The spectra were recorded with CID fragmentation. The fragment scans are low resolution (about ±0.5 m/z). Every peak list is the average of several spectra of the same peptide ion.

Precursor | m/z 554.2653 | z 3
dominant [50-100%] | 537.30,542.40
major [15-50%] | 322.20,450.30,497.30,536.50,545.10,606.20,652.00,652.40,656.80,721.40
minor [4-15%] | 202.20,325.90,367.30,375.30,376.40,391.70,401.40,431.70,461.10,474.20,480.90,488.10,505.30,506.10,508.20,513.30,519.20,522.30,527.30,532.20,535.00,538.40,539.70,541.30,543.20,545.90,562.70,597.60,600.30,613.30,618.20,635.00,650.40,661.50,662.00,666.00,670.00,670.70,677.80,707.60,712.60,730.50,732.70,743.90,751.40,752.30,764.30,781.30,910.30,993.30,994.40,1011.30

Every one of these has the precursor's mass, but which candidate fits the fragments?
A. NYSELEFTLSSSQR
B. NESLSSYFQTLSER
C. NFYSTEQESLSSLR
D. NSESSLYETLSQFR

D - NSESSLYETLSQFR.

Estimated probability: 99%
Peak labels: 202.20 b2; 322.20 y2; 325.90 y5(2+); 376.40 y6(2+); 431.70 y7-18(2+); 450.30 y3; 497.30 b9-18(2+); 505.30 b5; 506.10 b9(2+); 513.30 y8-18(2+); 522.30 y8(2+); 537.30 y4; 538.40 y4 M+1; 562.70 b10(2+); 600.30 b6-18; 606.20 b11(2+); 618.20 b6; 650.40 y5; 661.50 b12-18(2+); 666.00 y11(2+); 721.40 y12-18(2+); 730.50 y12(2+); 743.90 b13(2+); 751.40 y6; 764.30 b7-17; 781.30 b7; 910.30 b8; 1011.30 b9